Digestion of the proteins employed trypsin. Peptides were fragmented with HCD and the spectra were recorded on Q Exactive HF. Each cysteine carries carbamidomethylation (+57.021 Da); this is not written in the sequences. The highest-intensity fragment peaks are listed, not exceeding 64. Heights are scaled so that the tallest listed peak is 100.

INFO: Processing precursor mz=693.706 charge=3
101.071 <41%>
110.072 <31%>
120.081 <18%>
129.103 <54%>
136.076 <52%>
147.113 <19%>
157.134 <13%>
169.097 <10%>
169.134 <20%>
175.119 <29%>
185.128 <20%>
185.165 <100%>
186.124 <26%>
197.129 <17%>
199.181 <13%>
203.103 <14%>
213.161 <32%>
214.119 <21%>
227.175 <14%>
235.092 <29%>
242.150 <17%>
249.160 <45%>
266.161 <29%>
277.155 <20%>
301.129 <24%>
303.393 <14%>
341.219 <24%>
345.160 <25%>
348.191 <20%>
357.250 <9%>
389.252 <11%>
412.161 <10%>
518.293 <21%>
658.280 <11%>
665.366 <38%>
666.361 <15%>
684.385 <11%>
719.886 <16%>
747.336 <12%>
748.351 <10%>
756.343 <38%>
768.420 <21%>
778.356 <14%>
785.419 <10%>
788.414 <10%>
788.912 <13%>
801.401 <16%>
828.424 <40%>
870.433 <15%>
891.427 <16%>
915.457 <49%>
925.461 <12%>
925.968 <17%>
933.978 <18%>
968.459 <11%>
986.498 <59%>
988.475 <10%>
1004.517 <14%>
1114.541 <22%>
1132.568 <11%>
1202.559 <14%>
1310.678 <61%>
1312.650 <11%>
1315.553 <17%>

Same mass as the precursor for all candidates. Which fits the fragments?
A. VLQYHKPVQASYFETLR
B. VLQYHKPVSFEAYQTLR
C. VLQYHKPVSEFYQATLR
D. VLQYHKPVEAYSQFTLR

Choice A (VLQYHKPVQASYFETLR). Matches among the b and y ions: 14 for A, 9 for B, 9 for C and 9 for D.

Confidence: 99%
What each peak is: y1 175.119; y3 389.252; y4 518.293; y5 665.366; y6 828.424; y7 915.457; y8 986.498; y9 1114.541; y11 1310.678; y12(2+) 719.886; y13(2+) 788.414; y15(2+) 933.978; b2 213.161; b3 341.219; y3-H2O(2+) 186.124; y15-NH3(2+) 925.461; a2 185.165; internal PV-CO 169.134; internal PV 197.129; internal LQ 242.150; internal HK 266.161; internal YH 301.129; Imm-Q 101.071; Imm-H 110.072; Imm-F 120.081; Imm-Y 136.076; y13(2+) 13C 788.912; y15-NH3(2+) 13C 925.968